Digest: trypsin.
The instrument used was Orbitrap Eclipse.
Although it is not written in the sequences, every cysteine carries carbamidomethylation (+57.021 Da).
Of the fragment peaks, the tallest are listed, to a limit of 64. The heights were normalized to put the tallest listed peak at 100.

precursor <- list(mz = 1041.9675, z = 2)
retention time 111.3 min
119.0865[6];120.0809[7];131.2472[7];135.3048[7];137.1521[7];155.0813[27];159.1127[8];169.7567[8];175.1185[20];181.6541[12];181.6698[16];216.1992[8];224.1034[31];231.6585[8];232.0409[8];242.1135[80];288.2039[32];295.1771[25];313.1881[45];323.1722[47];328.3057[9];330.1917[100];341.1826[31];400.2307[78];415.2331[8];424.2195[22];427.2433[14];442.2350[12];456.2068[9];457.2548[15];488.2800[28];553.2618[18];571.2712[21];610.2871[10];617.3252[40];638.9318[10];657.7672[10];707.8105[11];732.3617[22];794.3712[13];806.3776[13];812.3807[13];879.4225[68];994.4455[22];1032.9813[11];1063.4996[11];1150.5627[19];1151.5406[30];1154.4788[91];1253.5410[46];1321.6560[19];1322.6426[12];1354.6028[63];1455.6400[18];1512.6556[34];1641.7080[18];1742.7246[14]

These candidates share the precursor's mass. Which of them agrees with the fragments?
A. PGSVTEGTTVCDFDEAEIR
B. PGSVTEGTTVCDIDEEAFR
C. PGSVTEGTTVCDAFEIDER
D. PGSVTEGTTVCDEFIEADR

The answer is A, PGSVTEGTTVCDFDEAEIR. b and y ions matched: 18 for A, 15 for B, 15 for C and 15 for D.

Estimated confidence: near certain, 99%
Annotated peaks: 120.0809 (F immonium); 155.0813 (b2); 175.1185 (y1); 224.1034 (b3-H2O); 242.1135 (b3); 288.2039 (y2); 313.1881 (a4); 323.1722 (b4-H2O); 341.1826 (b4); 424.2195 (b5-H2O); 442.2350 (b5); 488.2800 (y4); 553.2618 (b6-H2O); 571.2712 (b6); 610.2871 (b7-H2O); 617.3252 (y5); 732.3617 (y6); 812.3807 (b9-H2O); 879.4225 (y7); 994.4455 (y8); 1154.4788 (y9); 1253.5410 (y10); 1354.6028 (y11); 1455.6400 (y12); 1512.6556 (y13); 1641.7080 (y14)